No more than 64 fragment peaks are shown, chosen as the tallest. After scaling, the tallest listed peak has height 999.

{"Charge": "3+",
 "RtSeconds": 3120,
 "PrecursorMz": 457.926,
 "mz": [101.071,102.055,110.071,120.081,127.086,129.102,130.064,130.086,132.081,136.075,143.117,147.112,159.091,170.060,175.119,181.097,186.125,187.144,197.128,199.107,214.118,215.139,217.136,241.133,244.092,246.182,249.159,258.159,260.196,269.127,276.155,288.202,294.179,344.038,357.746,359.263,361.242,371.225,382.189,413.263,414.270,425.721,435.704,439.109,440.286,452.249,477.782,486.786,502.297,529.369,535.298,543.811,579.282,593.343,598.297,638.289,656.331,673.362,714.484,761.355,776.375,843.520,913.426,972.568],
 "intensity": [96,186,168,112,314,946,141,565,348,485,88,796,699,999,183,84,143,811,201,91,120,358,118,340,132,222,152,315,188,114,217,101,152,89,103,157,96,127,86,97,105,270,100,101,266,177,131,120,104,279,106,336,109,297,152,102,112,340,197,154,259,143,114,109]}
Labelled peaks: 102.06: Imm-E, 129.10: y1-H2O, 130.09: y1-NH3, 147.11: y1, 159.09: Imm-W, 246.18: y2, 258.16: a2, 357.75: y7++, 359.26: y3, 382.19: b3-H2O, 413.26: y8-H2O++, 452.25: precursor-NH3+++, 477.78: y9-H2O++, 486.79: y9++, 529.37: y5, 535.30: y10-NH3++, 543.81: y10++, 593.34: y11++, 714.48: y7, 843.52: y8, 972.57: y9
Best match: WVNEEGKAVLVK, probability 99%
Mods: none
Chemical formula: C63H102N16O18
Matched intensity: 41%
Bonds covered: 9 of 11
Protein: Catalase (BATR1942_17275, A0ABM5M2Q5)
Position in protein: 235-246
Organism: Bacillus atrophaeus
Observed mass: 1370.756 Da
Residues whose order the peaks leave open: G6-K7, A8-V9

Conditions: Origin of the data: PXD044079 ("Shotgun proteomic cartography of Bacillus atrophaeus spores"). Species sampled: Bacillus atrophaeus ATCC 9372. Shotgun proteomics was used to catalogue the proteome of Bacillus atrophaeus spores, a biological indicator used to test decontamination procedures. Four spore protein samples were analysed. Conditions of this sample: strain: ATCC 9372; material: spores; extract: SDS-PAGE single band, trypsin digest. Digestion was done with trypsin. MS instrument: Q Exactive HF.